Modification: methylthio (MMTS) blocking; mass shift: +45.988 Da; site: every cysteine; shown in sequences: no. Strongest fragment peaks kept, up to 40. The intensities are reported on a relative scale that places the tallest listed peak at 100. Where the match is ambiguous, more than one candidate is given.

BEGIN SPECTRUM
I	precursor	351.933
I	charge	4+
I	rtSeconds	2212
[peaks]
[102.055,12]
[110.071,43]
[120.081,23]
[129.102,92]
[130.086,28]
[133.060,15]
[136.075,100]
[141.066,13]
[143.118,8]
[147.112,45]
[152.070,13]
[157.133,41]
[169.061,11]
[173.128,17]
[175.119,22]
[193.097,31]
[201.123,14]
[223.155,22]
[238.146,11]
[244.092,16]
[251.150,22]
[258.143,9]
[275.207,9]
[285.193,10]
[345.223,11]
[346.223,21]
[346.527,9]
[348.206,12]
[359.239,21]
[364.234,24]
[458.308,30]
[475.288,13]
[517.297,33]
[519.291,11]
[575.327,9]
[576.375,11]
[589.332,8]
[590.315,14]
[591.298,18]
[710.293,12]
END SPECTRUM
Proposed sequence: EGYENHVSTLKK - fairly high
Formula: C61H97N17O21 | Monoisotopic mass: 1403.7045 Da | Matched intensity: 41% | Cleavages seen: 3 of 11 | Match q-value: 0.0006 | From protein: Anthranilate synthase component 1 (TRP2, P00899) | Taxon: Saccharomyces cerevisiae | Precursor neutral mass: 1403.703 Da | Order not fixed by the main ion series: E1-V7, S8-L10
Annotation:
| m/z | ion |
|---|---|
| 102.055 | a_1 |
| 110.071 | imm H |
| 129.102 | y_1-18 |
| 130.086 | y_1-17 |
| 136.075 | imm Y |
| 147.112 | y_1 |
| 169.061 | b_2-18 |
| 275.207 | y_2 |
| 519.291 | y_9-18(2+) |
| 576.375 | y_5 |

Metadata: Species of origin: Saccharomyces cerevisiae. The sample: material: whole cell lysate, affinity pulldown eluate; medium: YPD; time: mid-exponential phase. Digested with trypsin. The measurements were made on Q Exactive.